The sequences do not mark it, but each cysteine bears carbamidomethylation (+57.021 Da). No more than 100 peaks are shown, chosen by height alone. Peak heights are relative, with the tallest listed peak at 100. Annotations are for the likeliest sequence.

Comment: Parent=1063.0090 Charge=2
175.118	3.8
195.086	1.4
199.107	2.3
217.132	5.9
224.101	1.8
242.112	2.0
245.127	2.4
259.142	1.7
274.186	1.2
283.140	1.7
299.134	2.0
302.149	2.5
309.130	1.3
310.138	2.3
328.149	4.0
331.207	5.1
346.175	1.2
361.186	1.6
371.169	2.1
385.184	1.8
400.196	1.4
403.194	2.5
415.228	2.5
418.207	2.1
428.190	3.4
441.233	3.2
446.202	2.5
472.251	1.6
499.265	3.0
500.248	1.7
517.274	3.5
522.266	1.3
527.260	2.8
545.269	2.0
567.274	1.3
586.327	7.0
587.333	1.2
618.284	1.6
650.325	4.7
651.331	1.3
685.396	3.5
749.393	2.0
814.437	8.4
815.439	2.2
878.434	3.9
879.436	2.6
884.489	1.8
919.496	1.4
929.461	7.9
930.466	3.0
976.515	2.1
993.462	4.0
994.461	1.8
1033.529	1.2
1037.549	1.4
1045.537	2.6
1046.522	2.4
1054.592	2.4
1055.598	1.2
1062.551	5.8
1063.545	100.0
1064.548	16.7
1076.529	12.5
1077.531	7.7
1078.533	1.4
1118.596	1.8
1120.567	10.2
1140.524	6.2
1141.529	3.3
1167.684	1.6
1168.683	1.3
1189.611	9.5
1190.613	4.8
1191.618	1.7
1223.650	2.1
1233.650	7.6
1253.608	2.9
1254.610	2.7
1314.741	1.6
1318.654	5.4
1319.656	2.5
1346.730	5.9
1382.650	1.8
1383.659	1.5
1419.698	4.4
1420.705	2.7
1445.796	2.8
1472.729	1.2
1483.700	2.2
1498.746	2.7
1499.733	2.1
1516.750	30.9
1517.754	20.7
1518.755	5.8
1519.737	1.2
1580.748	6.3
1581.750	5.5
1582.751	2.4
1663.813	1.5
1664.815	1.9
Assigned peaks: {"274.186": "y2", "522.266": "y4", "650.325": "y6", "749.393": "y7", "878.434": "y8", "993.462": "y9", "1140.524": "y10", "1253.608": "y11", "1382.650": "y12", "1483.700": "y13", "1580.748": "y14", "545.269": "b6", "586.327": "y6-CH4SO", "685.396": "y7-CH4SO", "814.437": "y8-CH4SO", "929.461": "y9-CH4SO", "1076.529": "y10-CH4SO", "1189.611": "y11-CH4SO", "1318.654": "y12-CH4SO", "1419.698": "y13-CH4SO", "1516.750": "y14-CH4SO", "1663.813": "y15-CH4SO", "283.140": "b4-H2O", "527.260": "b6-H2O", "517.274": "a6", "587.333": "y6-CH4SO isotope", "651.331": "y6 isotope", "815.439": "y8-CH4SO isotope", "879.436": "y8 isotope", "930.466": "y9-CH4SO isotope", "994.461": "y9 isotope", "1077.531": "y10-CH4SO isotope", "1078.533": "y10-CH4SO 2nd isotope", "1141.529": "y10 isotope", "1190.613": "y11-CH4SO isotope", "1191.618": "y11-CH4SO 2nd isotope", "1254.610": "y11 isotope", "1319.656": "y12-CH4SO isotope", "1383.659": "y12 isotope", "1420.705": "y13-CH4SO isotope", "1517.754": "y14-CH4SO isotope", "1518.755": "y14-CH4SO 2nd isotope", "1581.750": "y14 isotope", "1582.751": "y14 2nd isotope", "1664.815": "y15-CH4SO isotope"}
Candidate sequences:
  VGSGPFPTELFDEVGATM[+15.9949]AR[+28.0313] (0.55)
  another sequence or form (0.45)

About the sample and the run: The sample was prepared from Flavobacterium johnsoniae UW101. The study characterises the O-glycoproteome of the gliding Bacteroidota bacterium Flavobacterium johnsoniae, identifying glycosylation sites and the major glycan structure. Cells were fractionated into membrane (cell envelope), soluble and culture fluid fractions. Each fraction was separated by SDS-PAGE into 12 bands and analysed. The sample: strain: UW101; material: soluble fraction; extract: SDS-PAGE gel bands, trypsin digest. The digesting enzyme was trypsin. Analysis was carried out on Orbitrap Fusion Lumos.